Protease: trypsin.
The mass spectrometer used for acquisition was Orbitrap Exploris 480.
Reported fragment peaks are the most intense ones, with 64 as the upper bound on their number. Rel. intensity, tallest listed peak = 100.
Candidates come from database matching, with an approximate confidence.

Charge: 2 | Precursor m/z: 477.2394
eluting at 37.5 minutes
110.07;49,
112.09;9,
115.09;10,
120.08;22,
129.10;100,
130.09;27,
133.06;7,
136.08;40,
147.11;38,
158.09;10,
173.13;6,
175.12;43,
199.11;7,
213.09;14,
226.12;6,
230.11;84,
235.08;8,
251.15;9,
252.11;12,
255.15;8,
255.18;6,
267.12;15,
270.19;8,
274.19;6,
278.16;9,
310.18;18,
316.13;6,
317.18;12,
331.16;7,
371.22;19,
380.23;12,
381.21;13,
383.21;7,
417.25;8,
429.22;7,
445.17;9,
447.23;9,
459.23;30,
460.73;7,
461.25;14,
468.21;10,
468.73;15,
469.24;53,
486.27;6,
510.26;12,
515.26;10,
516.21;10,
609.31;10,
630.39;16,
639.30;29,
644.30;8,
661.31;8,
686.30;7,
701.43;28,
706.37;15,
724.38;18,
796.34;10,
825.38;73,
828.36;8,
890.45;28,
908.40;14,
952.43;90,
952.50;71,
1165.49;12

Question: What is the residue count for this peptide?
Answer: Its length is 7 residues.

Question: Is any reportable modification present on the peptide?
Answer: No modification to report.

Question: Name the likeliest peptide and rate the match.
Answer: KWEEAYK
Assignment confidence: almost certain

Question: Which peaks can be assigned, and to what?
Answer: 129.10 [y1-H2O+]; 825.38 [y6+]; 136.08 [imm Y]; 147.11 [y1+]; 639.30 [y5+]; 130.09 [y1-NH3+]; 310.18 [y2+]; 468.73 [precursor-NH3++]; 381.21 [y3+]; 510.26 [y4+]; 516.21 [WEEA internal]; 445.17 [WEE internal]; 644.30 [b5+]

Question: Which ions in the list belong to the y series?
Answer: y1, y2, y3, y4, y5 and y6.

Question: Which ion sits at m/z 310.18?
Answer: It is y2+ at m/z 310.18: the last 2 residues (YK), charge 1+.

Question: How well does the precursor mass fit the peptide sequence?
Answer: The mass error is -1.2 ppm, as the calculated m/z is 477.2400.

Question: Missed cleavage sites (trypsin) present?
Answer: Number missed: 1, directly after K1.